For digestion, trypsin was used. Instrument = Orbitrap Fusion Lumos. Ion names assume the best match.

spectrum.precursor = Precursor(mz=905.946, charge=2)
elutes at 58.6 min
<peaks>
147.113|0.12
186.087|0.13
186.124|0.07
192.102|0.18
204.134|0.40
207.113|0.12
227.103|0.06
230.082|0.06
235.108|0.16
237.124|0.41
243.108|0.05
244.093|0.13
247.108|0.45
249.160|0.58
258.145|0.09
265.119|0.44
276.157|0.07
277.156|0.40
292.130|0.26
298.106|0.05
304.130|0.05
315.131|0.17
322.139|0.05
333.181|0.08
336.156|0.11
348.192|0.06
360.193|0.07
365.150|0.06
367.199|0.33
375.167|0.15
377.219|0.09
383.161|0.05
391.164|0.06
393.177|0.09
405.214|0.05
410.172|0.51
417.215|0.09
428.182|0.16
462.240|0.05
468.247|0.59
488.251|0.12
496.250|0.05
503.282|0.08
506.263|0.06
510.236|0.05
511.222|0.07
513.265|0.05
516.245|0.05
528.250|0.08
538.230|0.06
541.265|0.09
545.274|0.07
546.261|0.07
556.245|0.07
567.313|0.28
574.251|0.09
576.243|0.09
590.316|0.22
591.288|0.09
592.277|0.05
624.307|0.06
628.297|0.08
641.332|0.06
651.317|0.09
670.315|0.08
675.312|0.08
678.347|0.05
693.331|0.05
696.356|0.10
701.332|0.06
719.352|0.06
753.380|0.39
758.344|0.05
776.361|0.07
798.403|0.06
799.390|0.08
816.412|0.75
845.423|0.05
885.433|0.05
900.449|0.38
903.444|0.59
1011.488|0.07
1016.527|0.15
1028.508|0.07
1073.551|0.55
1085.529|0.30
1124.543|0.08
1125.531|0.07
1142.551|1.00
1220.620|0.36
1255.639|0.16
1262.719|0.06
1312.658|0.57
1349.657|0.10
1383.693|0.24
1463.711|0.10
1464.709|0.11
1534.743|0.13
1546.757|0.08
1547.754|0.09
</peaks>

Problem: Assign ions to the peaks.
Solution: 147.113 (y(1)+); 204.134 (y(2)+); 367.199 (y(3)+); 468.247 (y(4)+); 567.313 (y(5)+); 696.356 (y(6)+); 753.380 (y(7)+); 900.449 (y(8)+); 1028.508 (y(9)+); 1085.529 (y(10)+); 1142.551 (y(11)+); 1255.639 (y(12)+); 1312.658 (y(13)+); 1383.693 (y(14)+); 1546.757 (y(15)+); 265.119 (b(2)+); 428.182 (b(3)+); 556.245 (b(5)+); 186.124 (y(2)-H2O+); 678.347 (y(6)-H2O+); 1011.488 (y(9)-NH3+); 1124.543 (y(11)-H2O+); 1125.531 (y(11)-NH3+); 247.108 (b(2)-H2O+); 410.172 (b(3)-H2O+); 538.230 (b(5)-H2O+); 651.317 (b(6)-H2O+); 237.124 (a(2)+); 528.250 (a(5)+); 186.087 (internal-GQ); 207.113 (internal-YA-CO); 235.108 (internal-YA); 243.108 (internal-GGQ); 292.130 (internal-YAG); 304.130 (internal-TYG-H2O); 322.139 (internal-TYG); 336.156 (internal-TYA); 393.177 (internal-TYAG); 405.214 (internal-YAGL); 1547.754 (y(15)+ iso1)

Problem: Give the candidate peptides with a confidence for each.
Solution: YTYAGLGGQFGEVTYGK
ID confidence: 0.90
Close rivals: nothing close

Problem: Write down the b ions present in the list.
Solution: b2, b3 and b5.